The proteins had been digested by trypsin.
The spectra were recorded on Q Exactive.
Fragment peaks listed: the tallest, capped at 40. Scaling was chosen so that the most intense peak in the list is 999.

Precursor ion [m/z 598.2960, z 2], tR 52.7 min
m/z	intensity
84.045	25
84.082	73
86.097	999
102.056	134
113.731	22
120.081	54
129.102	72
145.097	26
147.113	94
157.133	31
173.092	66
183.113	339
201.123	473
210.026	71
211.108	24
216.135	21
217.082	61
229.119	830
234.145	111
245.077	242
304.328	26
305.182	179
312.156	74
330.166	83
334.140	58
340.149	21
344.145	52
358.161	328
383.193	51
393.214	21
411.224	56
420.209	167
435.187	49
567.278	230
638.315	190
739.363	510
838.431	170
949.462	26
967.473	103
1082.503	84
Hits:
  LDEVTAFDASK, probability 0.99
PTMs: none | Mass error: +0.5 ppm | Intensity explained: 89% | Precursor neutral mass: 1194.577 Da
Identified fragments: immonium L/I at 86.097, b2 at 229.119, y7 at 739.363, a2 at 201.123, b3 at 358.161, internal-DE at 245.077, y5 at 567.278, y6 at 638.315, y3 at 305.182, y8 at 838.431, y4 at 420.209, immonium E at 102.056, y2 at 234.145, y9 at 967.473, y1 at 147.113, y10 at 1082.503, a3 at 330.166, immonium K-NH3 at 84.082, y1-H2O at 129.102, internal-TA at 173.092, internal-DE-CO at 217.082, internal-AFD at 334.140, immonium F at 120.081, internal-DEV at 344.145, internal-TAFD at 435.187, internal-TA-CO at 145.097, y9-H2O at 949.462, immonium E-H2O at 84.045, b2-H2O at 211.108, b3-H2O at 340.149, y2-H2O at 216.135